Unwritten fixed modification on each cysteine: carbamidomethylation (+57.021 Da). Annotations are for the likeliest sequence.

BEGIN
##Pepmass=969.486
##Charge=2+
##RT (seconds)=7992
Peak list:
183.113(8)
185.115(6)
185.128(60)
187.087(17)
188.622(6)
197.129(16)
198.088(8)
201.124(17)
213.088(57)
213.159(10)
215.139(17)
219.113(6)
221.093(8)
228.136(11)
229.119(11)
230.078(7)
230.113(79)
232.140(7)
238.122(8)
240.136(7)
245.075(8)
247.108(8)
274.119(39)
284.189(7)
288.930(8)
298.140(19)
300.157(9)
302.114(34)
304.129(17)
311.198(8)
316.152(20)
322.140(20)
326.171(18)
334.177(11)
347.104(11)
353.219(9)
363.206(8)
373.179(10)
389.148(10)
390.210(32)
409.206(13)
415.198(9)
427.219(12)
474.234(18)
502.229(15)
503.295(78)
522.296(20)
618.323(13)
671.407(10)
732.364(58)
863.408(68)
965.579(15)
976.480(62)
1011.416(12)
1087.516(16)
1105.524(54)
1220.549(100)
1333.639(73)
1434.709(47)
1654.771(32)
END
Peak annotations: 232.140 y2 | 390.210 y4 | 503.295 y5 | 618.323 y6 | 732.364 y7 | 863.408 y8 | 976.480 y9 | 1105.524 y10 | 1220.549 y11 | 1333.639 y12 | 1434.709 y13 | 1654.771 y15 | 185.128 b2 | 373.179 y4-NH3 | 1087.516 y10-H2O | 197.129 TL-H2O internal | 201.124 LD-CO internal | 215.139 TL internal | 221.093 GY internal | 228.136 AVG internal | 229.119 LD internal | 230.078 ND internal | 245.075 DE internal | 304.129 GYT-H2O internal | 322.140 GYT internal
Match: LAVGYTLDELMNDITGGR (confidence 99%)
PTMs: none
Calculated monoisotopic mass: 1936.9564 Da
Backbone bonds with an ion: 13 of 17
Observed mass: 1936.957 Da

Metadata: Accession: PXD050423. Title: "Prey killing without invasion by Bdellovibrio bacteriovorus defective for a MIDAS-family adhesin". Proteomics of empty E. coli prey bdelloplasts left after predation by a Bdellovibrio bacteriovorus mutant lacking the MIDAS adhesin gene bd0875. The aim was to show that predator proteins secreted during failed invasion remain in the dead prey. A single enriched sample was analysed. Conditions of this sample: organism: Escherichia coli prey with Bdellovibrio bacteriovorus predator; strain: B. bacteriovorus HD100 Δbd0875 on E. coli S17-1; material: empty bdelloplasts enriched by Percoll gradient; genotype: predator deletion of bd0875 (MIDAS adhesin). Cleavage enzyme: trypsin. Fragment spectra were generated by HCD and measured on Q Exactive.